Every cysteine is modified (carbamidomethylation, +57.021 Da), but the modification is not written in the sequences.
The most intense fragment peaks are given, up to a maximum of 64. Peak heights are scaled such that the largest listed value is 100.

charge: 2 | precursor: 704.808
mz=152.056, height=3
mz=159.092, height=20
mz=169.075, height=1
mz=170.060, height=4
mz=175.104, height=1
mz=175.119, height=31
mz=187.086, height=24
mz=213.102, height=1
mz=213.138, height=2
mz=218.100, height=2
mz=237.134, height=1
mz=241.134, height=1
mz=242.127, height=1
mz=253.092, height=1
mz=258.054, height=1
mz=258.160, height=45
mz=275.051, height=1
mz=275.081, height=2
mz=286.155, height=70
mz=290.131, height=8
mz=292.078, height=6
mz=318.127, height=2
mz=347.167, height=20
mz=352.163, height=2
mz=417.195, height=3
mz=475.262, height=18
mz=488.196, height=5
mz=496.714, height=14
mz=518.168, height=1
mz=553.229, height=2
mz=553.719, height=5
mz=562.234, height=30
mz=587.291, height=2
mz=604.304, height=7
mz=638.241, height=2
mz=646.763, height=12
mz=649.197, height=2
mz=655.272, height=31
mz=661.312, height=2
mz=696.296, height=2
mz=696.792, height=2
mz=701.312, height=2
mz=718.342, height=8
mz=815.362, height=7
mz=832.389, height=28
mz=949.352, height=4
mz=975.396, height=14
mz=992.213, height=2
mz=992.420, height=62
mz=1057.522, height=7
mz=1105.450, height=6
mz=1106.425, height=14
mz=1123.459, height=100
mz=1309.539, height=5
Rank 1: VWMCNNEKGDR
P(correct): 99%
Competing matches: none
Mods: only the fixed ones
Calculated monoisotopic mass: 1407.6024 Da
Bond coverage: 9 of 10
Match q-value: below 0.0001
Organism: Ruegeria pomeroyi
Peak assignments: 159.092 (imm(W)), 175.119 (y1), 258.160 (a2), 275.081 (internal CN), 286.155 (b2), 290.131 (internal WM-CO), 292.078 (internal MC), 318.127 (internal WM), 347.167 (y3), 417.195 (b3), 475.262 (y4), 488.196 (y8-NH3++), 496.714 (y8++), 518.168 (internal CNNE), 553.229 (y9-H2O++), 553.719 (y9-NH3++), 562.234 (y9++), 604.304 (y5), 646.763 (y10-NH3++), 655.272 (y10++), 696.296 (parent-NH3++), 696.792 (parent-NH3++ M+1), 718.342 (y6), 815.362 (y7-NH3), 832.389 (y7), 975.396 (y8-NH3), 992.420 (y8), 1105.450 (y9-H2O), 1106.425 (y9-NH3), 1123.459 (y9), 1309.539 (y10)

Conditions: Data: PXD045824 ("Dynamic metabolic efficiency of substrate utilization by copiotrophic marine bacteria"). Species in the dataset: Alteromonas macleodii and Ruegeria pomeroyi DSS-3. Cleavage enzyme: trypsin. Spectra were acquired on Orbitrap Fusion.